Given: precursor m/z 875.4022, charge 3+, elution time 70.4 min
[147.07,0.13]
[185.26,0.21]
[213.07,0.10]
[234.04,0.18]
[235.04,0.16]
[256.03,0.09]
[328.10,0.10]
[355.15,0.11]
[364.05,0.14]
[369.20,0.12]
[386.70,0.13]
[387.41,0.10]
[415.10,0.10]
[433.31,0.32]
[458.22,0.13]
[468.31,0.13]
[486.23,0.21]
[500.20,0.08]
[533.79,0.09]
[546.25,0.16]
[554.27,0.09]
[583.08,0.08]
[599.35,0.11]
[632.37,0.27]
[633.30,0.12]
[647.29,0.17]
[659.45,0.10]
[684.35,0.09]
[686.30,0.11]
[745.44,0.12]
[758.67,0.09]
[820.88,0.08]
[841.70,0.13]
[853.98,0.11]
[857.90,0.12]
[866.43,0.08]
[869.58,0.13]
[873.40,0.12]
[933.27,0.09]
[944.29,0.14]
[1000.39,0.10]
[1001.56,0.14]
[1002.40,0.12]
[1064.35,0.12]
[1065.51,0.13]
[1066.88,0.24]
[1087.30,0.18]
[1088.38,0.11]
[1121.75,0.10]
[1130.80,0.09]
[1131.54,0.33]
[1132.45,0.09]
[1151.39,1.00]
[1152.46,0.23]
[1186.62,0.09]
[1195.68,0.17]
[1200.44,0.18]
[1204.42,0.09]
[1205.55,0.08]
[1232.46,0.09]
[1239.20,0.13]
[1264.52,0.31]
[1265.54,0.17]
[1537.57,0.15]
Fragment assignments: {"147.07": "y1", "234.04": "y2", "632.37": "y6", "745.44": "y7", "1131.54": "y10", "1232.46": "y11", "1066.88": "y19++", "1195.68": "y21++", "1239.20": "y22++", "364.05": "b3", "647.29": "b11++", "1186.62": "y21-H2O++", "873.40": "y8 or y15++", "869.58": "parent-H2O+++", "633.30": "y6 isotope", "1132.45": "y10 isotope"}
Top hit: M[Oxidation]SEEEDAAREEVTEEQIAEVVSK
Conf.: 0.99
Other candidates: none in contention
PTMs: oxidation on M1
Theoretical neutral mass: 2623.1807 Da
Precursor mass error: +1.6 ppm
Matched intensity: 26%
Backbone bonds with an ion: 11 of 22
Protein: Chaperone protein ClpB (clpB, D6GPV1)
Species: Filifactor alocis
Observed mass: 2623.185 Da

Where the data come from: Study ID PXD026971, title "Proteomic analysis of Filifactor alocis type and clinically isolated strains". Sampled organism(s): Filifactor alocis. Sample details: material: cells; medium: fastidious anaerobe agar; time: 3 days; extract: tryptic digest (PreOmics iST). Digestion protease: trypsin. Fragmentation: HCD; instrument: Orbitrap Fusion. Fragment m/z values are accurate only to about 0.5.